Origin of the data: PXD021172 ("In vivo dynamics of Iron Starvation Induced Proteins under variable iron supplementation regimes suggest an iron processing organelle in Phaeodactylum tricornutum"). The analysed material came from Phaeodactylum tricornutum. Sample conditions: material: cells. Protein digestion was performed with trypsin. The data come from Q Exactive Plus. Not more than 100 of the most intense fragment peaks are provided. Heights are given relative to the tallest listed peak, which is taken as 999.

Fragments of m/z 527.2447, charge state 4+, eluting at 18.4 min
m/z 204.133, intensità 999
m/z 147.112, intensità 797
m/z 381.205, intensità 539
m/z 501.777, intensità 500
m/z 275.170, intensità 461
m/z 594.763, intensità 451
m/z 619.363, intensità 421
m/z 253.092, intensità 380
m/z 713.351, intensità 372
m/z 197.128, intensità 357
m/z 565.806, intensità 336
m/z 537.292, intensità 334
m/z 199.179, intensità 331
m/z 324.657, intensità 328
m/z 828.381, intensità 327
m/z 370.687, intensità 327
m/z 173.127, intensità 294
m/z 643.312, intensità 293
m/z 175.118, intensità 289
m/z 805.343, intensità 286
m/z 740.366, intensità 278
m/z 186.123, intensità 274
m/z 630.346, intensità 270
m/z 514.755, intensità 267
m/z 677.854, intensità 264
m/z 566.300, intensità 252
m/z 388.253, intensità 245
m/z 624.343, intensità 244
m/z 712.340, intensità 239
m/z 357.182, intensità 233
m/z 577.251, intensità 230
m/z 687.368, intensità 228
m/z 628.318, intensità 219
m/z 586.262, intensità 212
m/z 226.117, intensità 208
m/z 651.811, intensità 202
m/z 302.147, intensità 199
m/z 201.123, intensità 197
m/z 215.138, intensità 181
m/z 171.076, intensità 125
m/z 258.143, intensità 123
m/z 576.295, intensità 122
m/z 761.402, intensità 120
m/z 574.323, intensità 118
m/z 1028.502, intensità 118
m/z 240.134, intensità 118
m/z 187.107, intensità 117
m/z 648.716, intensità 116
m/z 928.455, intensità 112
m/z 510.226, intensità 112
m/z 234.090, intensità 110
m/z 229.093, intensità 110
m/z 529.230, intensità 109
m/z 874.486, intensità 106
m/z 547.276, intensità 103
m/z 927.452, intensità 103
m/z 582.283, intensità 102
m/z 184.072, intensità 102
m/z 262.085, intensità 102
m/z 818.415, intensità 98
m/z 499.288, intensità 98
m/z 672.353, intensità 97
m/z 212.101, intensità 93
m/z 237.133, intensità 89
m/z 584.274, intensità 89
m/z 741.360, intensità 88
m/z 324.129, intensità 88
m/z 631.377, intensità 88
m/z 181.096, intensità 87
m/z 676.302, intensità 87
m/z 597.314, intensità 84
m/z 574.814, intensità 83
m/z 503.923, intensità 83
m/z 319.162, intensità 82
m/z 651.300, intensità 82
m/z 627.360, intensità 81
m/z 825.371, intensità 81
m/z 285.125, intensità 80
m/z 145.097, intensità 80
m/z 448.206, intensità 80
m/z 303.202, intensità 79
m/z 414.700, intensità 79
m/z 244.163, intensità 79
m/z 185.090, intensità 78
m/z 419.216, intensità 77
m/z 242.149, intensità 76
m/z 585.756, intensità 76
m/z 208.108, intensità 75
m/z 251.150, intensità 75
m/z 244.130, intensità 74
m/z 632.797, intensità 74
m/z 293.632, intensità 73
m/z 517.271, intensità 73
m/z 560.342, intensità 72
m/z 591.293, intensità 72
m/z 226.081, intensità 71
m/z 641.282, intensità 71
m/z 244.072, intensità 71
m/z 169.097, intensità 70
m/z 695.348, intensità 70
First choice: (cam)-GNKDGFEIC(cam)TVDHKEDGK
Probability correct: 60%
Alternative assignments: GNKD(cam)GFEIC(cam)TVDHKEDGK (prob. 10%)
Ion assignments (best match): y1 147.112 | y2-H2O 186.123 | y2-NH3 187.107 | y2 204.133 | b2 229.093 | y3 319.162 | b3 357.182 | y7++ 414.700 | y4 448.206 | int(DHKE) 510.226 | y9++ 514.755 | b5 529.230 | y5 576.295 | y10-H2O++ 585.756 | y10-NH3++ 586.262 | y10++ 594.763 | y11++ 651.300 | b6 676.302 | y6-H2O 695.348 | y6 713.351 | b7 805.343 | y7 828.381 | y8 927.452 | y8 isotope 928.455 | y9 1028.502